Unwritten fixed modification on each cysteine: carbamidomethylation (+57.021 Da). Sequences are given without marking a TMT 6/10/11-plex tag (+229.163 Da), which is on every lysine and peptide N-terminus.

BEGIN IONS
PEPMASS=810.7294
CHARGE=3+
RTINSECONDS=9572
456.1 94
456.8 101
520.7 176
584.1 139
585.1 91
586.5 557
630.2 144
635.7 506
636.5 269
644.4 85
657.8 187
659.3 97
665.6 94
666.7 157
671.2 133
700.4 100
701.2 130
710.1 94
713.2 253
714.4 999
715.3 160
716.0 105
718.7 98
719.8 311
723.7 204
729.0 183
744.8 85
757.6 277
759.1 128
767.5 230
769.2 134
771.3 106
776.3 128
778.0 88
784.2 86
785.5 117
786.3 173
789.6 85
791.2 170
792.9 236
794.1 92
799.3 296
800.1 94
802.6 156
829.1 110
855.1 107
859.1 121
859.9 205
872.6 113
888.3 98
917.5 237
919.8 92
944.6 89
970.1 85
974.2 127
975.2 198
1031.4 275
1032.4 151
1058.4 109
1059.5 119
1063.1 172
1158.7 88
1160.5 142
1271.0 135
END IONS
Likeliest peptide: EVDAALTEIVEGGGFEDYMR
Certainty: near certain
Theoretical neutral mass: 2429.1623 Da; Intensity explained: 30%; Bond coverage: 9 of 19; From protein: Proteasome subunit alpha type-6-B (PAPYR_4888, A0ABQ8UIP3); Residues: 1882-1901; Neutral mass: 2429.166 Da; Order not shown by the fragments: E1-A4, A5-I9, G14-F15, D17-Y18, M19-R20
Marked peaks: y4 584.1, b9^2 586.5, y11^2 630.2, b10^2 635.7, b4 644.4, b11^2 700.4, y5 713.2, b12-18^2 719.8, b12^2 729.0, b13^2 757.6, y8 974.2, y9 1031.4, y9 M+1 1032.4, b18^2 1063.1

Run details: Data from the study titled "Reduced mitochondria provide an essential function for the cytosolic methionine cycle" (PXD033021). The specimen is from Paratrimastix pyriformis. The sample was digested using trypsin. Recorded with CID fragmentation (instrument: Orbitrap Fusion). Fragment tolerance: 0.5 m/z.